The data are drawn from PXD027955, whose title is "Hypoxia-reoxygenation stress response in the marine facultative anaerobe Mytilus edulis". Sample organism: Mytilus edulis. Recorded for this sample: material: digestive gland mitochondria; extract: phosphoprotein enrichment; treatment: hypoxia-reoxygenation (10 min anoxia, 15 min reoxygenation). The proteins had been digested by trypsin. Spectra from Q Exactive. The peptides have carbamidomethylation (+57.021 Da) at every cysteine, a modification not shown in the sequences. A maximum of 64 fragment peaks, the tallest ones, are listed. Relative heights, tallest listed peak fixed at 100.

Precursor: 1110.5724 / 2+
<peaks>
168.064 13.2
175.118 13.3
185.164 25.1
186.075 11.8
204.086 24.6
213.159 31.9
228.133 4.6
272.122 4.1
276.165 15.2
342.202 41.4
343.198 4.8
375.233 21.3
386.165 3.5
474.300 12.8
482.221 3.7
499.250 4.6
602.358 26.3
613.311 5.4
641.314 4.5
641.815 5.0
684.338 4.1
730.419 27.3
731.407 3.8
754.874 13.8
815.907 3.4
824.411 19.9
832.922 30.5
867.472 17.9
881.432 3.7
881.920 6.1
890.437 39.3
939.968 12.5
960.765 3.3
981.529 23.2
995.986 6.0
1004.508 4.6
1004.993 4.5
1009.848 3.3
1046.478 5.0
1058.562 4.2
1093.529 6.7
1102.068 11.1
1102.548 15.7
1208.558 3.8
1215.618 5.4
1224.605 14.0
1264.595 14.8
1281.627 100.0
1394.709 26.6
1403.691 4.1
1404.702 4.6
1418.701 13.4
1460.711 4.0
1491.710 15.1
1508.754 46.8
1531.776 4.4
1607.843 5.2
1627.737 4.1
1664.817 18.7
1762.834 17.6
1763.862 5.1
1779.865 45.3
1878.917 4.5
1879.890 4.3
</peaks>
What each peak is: y1+ 175.118, y2+ 276.165, y3+ 375.233, y4+ 474.300, y5+ 602.358, y6+ 730.419, y7+ 867.472, y8+ 981.529, y10+ 1224.605, y11+ 1281.627, y11++ 641.314, y12+ 1394.709, y13+ 1508.754, y13++ 754.874, y15+ 1664.817, y15++ 832.922, y16+ 1779.865, y16++ 890.437, y17+ 1878.917, y17++ 939.968, b2+ 213.159, b3+ 342.202, b6+ 613.311, y9-NH3+ 1093.529, y11-NH3+ 1264.595, y13-NH3+ 1491.710, y15-NH3++ 824.411, y16-NH3+ 1762.834, y16-H2O++ 881.432, y16-NH3++ 881.920, y18-NH3++ 995.986, a2+ 185.164, precursor-NH3++ 1102.068, internal NI 228.133, internal VN[Deamidated]G 272.122, internal N[Deamidated]GVN 386.165, y11++ iso1 641.815
Peptide call: IVEVN[Deamidated]GVNIGNENHQQVVTR (very high)
PTMs: deamidation on N5 | Elemental formula: C93H154N30O33 | Calculated monoisotopic mass: 2219.1295 Da | Mass error: +0.4 ppm | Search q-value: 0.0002 | Observed mass: 2219.130 Da | Residues the ladder does not order: I1-V2, N11-E12